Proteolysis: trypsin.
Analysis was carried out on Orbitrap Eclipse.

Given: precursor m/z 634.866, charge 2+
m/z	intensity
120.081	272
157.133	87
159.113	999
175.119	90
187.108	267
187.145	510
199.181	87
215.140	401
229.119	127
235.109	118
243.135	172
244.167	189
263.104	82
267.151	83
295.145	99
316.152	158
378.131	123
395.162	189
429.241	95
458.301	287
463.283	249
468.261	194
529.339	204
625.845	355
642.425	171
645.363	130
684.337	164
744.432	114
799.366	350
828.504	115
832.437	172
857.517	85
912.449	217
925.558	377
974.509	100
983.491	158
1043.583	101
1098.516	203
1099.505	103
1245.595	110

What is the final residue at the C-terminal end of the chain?
Lysine [K].

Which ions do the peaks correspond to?
mz,ion
458.301,y4
529.339,y5 +A
642.425,y6 +I
828.504,y7 +W
925.558,y8 +P
463.283,y8++
215.140,b2 +TL
187.145,a2

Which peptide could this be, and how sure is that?
TLEPWIAPLTK, 99%
Likely interfering peptide: SVELIDFDALDTDSHPK [z=3] - b2 187.108, y2 244.167, b3 316.152, b4 429.241, y4 468.261, y6 684.337, y7 799.366, y8 912.449, y9 983.491, y10 1098.516